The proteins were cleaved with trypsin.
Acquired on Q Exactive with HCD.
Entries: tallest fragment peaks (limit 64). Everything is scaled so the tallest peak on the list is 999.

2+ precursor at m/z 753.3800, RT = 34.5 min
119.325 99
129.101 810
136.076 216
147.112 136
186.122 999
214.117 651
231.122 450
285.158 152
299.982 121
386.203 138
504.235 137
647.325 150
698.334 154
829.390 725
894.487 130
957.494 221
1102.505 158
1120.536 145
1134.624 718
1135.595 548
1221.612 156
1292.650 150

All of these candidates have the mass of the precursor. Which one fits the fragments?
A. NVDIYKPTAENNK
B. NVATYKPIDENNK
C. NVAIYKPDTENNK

It's B: NVATYKPIDENNK.

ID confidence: 99%
Identified fragments:
129.101,y1-H2O
136.076,imm(Y)
147.112,y1
186.122,a2
214.117,b2
285.158,b3
386.203,b4
504.235,y4
829.390,y7
957.494,y8
1221.612,y10
1292.650,y11